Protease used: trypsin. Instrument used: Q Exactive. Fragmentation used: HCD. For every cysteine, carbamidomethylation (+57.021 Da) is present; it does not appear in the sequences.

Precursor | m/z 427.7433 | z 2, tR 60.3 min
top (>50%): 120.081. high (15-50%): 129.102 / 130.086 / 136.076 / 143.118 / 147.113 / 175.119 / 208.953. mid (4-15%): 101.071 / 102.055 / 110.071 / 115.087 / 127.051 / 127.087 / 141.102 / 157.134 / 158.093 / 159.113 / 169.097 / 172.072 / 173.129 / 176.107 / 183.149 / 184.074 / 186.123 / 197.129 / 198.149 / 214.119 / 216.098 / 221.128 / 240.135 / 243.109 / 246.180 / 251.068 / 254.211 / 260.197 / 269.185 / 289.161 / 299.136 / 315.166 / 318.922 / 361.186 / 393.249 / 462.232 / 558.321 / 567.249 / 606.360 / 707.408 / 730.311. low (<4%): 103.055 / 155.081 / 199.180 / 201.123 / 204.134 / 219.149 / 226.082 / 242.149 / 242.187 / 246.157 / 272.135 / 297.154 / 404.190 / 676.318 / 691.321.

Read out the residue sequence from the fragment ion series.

Precursor m/z = 427.7433, charge = 2+, neutral mass = 853.472 Da.

y series, C-terminal residue first, counted from water plus a proton (19.018):
y1 147.113: +128.095 = K
y2 246.180: +99.067 = V
y3 393.249: +147.069 = F
y5 606.360: +213.111 = possibly G + R, or N + V (order not shown)
y6 707.408: +101.048 = T
MH+ minus the last y ion: 147.07 = F

These singly charged ions give only part of the sequence: FT[213.111 Da]FVK.

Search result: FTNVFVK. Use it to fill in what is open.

NV accounts for the 213.111 gap (calc. 213.111).
The peptide's calculated mass is 853.470 Da.

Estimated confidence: very high, 99%
Peak identities:
120.08 → imm F
129.10 → y1-H2O
147.11 → y1
130.09 → y1-NH3
221.13 → a2
707.41 → y6
246.18 → y2
361.19 → int. NVF
315.17 → int. TNV
606.36 → y5
393.25 → y3
462.23 → b4
297.15 → int. TNV-H2O
Probable co-eluting peptide: GNAVPLYYDNR [z=3] - b2 172.07, y1 175.12, b3 243.11, y2 289.16, y3 404.19, y4 567.25, y5 730.31